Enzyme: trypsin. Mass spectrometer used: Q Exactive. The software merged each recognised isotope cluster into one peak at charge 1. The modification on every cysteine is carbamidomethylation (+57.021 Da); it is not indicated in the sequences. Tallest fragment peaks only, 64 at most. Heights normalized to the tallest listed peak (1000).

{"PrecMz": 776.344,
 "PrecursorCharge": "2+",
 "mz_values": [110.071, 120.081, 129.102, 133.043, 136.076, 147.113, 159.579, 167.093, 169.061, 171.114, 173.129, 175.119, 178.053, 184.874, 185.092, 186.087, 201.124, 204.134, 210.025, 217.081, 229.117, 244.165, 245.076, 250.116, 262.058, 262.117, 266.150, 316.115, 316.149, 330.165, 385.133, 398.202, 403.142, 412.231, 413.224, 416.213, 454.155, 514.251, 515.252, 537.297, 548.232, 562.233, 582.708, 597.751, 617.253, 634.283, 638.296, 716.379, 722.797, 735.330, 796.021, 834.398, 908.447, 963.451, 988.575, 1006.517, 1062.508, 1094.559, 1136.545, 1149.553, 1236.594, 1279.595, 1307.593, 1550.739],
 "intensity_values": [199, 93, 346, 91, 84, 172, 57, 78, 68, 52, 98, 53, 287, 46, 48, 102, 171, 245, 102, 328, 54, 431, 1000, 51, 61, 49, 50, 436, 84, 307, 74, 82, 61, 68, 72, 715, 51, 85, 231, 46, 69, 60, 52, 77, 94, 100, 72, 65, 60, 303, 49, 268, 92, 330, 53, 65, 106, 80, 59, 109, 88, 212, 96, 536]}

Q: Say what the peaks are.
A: {"y1-18": 129.10, "y1": 147.11, "int. VT-28": 173.13, "int. VT": 201.12, "y2": 204.13, "a2": 217.08, "int. VE": 229.12, "b2": 245.08, "b3": 316.12, "int. SVE": 316.15, "int. EVT": 330.17, "b4-18": 385.13, "y4-18": 398.20, "b4": 403.14, "y4": 416.21, "int. EVTW[Dioxidation]": 548.23, "y5-17": 617.25, "y5": 634.28, "y6": 735.33, "y7": 834.40, "y8": 963.45, "y9": 1062.51, "y10": 1149.55}

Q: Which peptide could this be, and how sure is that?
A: DEASSVEVTW[Dioxidation]PDGK [90%]